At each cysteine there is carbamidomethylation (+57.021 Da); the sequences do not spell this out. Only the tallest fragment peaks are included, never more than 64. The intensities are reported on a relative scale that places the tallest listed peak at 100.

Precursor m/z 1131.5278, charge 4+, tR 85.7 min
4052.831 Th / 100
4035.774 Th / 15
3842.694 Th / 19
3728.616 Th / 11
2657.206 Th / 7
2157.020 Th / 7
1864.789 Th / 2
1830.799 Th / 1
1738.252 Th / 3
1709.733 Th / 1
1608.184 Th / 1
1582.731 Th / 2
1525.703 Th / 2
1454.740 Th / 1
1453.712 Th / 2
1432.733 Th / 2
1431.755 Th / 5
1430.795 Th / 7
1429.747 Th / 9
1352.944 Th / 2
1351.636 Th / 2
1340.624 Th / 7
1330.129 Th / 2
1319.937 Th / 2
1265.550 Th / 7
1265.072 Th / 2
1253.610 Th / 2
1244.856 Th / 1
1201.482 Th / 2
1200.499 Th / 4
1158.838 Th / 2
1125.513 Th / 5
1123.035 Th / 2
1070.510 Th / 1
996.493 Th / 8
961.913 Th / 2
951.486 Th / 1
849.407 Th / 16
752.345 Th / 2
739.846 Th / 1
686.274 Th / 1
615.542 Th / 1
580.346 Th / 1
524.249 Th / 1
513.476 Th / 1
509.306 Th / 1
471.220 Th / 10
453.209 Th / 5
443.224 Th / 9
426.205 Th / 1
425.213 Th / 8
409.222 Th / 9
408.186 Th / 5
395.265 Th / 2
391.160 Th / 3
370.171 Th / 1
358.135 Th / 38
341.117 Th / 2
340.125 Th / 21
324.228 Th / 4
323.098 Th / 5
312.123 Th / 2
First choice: ENNIPIIANAGWQENSDKPCDTGSSIEELSKEFPEVDFSR, 0.90
Formula: C194H296N52O71S
Calculated mass: 4522.0871 Da
Mass error: -1.1 ppm
Source protein: Phosphoglycerate mutase family protein (SMACR_08675, A0A8S8ZLF3)
Residues: 65-104
Species: Sordaria macrospora
Order not fixed by the main ion series: E1-N3, P5-I6, I7-D17, P19-D21, T22-E28, E35-V36, F38-R40
Matched peaks: 324.23 int IPI | 340.13 b3-18 | 358.14 b3 | 395.27 int PIIA | 409.22 y3 | 425.21 y7^2+ | 443.22 a4 | 453.21 b4-18 | 471.22 b4 | 509.31 int PIIAN | 524.25 y4 | 580.35 int PIIANA | 752.35 y6 | 849.41 y7 | 996.49 y8 | 1070.51 y19-17^2+ | 1125.51 y9 | 1253.61 y10 | 1265.07 y22^2+ | 1340.62 y11 | 1351.64 y36^3+ | 1453.71 y12 | 2157.02 y19 | 2657.21 y23 | 3842.69 y34 | 4052.83 y36

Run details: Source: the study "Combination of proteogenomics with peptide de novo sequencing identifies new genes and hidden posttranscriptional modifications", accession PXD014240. organism=Sordaria macrospora. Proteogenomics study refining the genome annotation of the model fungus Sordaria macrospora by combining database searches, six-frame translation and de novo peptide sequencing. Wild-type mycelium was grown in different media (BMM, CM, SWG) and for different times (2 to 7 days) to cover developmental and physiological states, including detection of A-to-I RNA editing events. Conditions of this sample: strain: R19027 (wild type); genotype: wild type; genome: PRJNA391581; material: mycelium; time: 7 days; medium: BMM liquid medium; method: trypsin digestion, pH 8. Proteins were digested with trypsin.